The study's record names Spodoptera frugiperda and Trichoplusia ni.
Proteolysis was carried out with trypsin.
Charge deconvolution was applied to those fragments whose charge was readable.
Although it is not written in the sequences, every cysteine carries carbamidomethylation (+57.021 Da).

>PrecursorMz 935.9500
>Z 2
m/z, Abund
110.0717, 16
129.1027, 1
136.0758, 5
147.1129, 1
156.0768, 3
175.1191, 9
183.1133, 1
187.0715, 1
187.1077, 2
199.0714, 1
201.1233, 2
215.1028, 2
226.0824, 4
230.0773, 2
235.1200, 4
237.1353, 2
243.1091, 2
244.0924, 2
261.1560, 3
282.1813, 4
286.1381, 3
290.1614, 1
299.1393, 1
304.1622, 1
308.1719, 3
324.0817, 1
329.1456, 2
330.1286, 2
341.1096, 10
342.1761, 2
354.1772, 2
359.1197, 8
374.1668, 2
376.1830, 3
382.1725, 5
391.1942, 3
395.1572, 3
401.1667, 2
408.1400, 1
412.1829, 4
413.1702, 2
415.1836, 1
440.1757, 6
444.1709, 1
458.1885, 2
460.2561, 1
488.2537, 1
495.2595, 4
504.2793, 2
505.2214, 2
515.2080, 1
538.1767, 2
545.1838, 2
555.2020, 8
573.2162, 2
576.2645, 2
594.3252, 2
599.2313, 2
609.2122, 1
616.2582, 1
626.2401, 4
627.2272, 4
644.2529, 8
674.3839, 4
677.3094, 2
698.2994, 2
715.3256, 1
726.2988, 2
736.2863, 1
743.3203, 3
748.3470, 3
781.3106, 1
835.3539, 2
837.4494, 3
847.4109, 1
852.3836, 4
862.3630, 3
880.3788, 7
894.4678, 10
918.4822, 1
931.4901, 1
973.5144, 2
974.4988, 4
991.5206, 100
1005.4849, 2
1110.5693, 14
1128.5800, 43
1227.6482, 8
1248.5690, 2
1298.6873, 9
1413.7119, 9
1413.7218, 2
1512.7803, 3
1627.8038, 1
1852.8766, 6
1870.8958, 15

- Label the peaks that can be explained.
  y1 (175.1191), y2 (304.1622), y3 (391.1942), y4 (504.2793), y6 (674.3839), y7 (837.4494), y8 (894.4678), y9 (991.5206), y10 (1128.5800), y11 (1227.6482), y12 (1298.6873), y13 (1413.7119), y14 (1512.7803), y15 (1627.8038), b2 (244.0924), b3 (359.1197), b4 (458.1885), b5 (573.2162), b6 (644.2529), b7 (743.3203), b8 (880.3788), y3-NH3 (374.1668), y9-H2O (973.5144), y9-NH3 (974.4988), y10-H2O (1110.5693), b2-H2O (226.0824), b3-H2O (341.1096), b4-H2O (440.1757), b5-H2O (555.2020), b6-H2O (626.2401), b6-NH3 (627.2272), b7-NH3 (726.2988), b8-H2O (862.3630), a6 (616.2582), a7 (715.3256), a8 (852.3836), parent (1870.8958), internal LS-H2O (183.1133), internal DA (187.0715), internal DV-CO (187.1077), internal LS (201.1233), internal DV (215.1028), internal ND (230.0773), internal HP (235.1200), internal VH (237.1353), internal VDA (286.1381), internal AVH (308.1719), internal NDV (329.1456), internal DVD (330.1286), internal DVDA (401.1667), internal NDVD (444.1709), internal PGYGL (488.2537), immonium H (110.0717), immonium Y (136.0758)

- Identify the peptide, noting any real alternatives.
  ENDVDAVHPGYGLLSER, 99%

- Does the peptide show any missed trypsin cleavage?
  No, none.

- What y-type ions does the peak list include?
  y1, y2, y3, y4, y6, y7, y8, y9, y10, y11, y12, y13, y14 and y15.

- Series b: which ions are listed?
  b2, b3, b4, b5, b6, b7 and b8.